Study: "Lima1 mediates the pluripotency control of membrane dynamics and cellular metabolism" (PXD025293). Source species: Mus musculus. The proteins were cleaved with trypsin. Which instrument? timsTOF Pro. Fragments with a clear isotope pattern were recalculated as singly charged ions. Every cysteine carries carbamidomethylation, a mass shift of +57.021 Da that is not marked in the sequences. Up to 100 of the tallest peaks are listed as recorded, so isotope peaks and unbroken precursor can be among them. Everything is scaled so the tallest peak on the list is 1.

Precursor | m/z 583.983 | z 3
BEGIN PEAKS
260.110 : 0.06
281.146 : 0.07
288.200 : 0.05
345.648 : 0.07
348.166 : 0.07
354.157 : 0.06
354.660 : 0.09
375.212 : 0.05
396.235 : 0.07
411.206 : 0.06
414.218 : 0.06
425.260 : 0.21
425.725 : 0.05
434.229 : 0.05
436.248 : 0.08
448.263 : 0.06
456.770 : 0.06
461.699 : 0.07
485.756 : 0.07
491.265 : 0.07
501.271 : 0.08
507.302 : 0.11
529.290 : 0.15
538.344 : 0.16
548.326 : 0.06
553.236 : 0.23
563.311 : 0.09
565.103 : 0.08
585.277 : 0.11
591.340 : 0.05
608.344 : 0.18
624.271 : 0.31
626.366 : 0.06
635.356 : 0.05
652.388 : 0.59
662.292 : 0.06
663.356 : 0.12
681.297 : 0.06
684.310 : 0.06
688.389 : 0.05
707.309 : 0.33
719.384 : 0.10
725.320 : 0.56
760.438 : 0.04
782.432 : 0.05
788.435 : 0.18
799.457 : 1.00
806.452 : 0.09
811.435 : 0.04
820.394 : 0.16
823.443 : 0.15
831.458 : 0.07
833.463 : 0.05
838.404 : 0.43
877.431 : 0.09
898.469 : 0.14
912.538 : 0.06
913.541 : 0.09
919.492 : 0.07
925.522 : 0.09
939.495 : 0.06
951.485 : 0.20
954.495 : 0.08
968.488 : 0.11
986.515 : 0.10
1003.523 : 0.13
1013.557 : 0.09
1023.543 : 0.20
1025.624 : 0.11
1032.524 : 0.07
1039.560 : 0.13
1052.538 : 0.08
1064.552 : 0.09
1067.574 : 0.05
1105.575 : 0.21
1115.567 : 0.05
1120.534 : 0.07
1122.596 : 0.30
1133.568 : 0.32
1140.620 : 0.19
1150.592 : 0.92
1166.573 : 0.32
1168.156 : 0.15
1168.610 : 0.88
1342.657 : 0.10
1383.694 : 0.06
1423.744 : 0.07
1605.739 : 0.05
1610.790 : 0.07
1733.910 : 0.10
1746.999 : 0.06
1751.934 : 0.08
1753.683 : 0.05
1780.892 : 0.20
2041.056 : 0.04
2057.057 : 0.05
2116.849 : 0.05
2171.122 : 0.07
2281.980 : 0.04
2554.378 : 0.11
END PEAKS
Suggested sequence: QAQENAT(-h2o)LLFNIHLR (moderate, 70%); else QAQE(-h2o)NATLLFNIHLR (very weak, 20%)
The peaks do not settle the modification site.
From protein: DNA-directed RNA polymerase II subunit RPB1 (Polr2a, P08775)
Annotated peaks for the leading candidate: 799.457 (y6); 652.388 (y5); 725.320 (b7); 838.404 (b8); 707.309 (b7-H2O); 624.271 (b6-H2O); 553.236 (b5-H2O); 425.260 (y3); 951.485 (b9); 538.344 (y4); 820.394 (b8-H2O); 1025.624 (y8); 912.538 (y7); 456.770 (y7++); 448.263 (y7-NH3++); 782.432 (y6-NH3); 635.356 (y5-NH3); 288.200 (y2); 811.435 (y14++)